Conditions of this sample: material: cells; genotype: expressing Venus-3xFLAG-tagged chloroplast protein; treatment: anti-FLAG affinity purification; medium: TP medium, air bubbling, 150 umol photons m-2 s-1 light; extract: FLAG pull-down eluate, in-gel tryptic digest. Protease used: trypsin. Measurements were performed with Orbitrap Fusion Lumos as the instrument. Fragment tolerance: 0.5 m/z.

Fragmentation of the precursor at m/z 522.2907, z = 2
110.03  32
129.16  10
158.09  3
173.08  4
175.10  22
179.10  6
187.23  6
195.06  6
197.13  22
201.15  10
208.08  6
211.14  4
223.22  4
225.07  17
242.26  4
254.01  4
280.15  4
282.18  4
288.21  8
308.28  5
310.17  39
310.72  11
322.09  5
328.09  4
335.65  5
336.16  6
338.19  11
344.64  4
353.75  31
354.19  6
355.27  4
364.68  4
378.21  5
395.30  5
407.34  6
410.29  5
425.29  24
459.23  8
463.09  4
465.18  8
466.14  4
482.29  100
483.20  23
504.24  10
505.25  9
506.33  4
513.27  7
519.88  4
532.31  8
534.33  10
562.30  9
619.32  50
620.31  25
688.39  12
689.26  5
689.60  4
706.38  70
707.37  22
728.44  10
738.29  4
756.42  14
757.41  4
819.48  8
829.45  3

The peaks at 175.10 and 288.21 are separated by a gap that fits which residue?
The observed gap, 113.11, agrees with the residue mass of leucine or isoleucine (L/I), 113.08.

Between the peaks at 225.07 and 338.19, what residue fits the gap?
For a gap of 113.12, the match is leucine or isoleucine (L/I), with residue mass 113.08.

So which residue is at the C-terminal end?
Arginine (R).

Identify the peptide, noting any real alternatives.
  (pyro)-QLISHGHIR | confident, 99%

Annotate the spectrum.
{"175.10": "y(1)", "288.21": "y(2)", "482.29": "y(4)", "619.32": "y(5)", "706.38": "y(6)", "353.75": "y(6)²⁺", "819.48": "y(7)", "225.07": "b(2)", "338.19": "b(3)", "562.30": "b(5)", "756.42": "b(7)", "158.09": "y(1)-NH3", "688.39": "y(6)-H2O", "208.08": "b(2)-NH3", "738.29": "b(7)-H2O", "197.13": "a(2)", "310.17": "a(3)", "534.33": "a(5)", "425.29": "y(3) or b(4)", "110.03": "imm(H)", "483.20": "y(4)+i", "620.31": "y(5)+i", "707.37": "y(6)+i", "757.41": "b(7)+i"}

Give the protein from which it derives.
Small ribosomal subunit protein uS4c (rps4, P48270), residues 130 to 138.

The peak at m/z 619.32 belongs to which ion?
The annotation at m/z 619.32 is y(5), which stands for the last 5 residues (HGHIR), charge 1+.

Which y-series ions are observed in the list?
y1, y2, y4, y5, y6 and y7.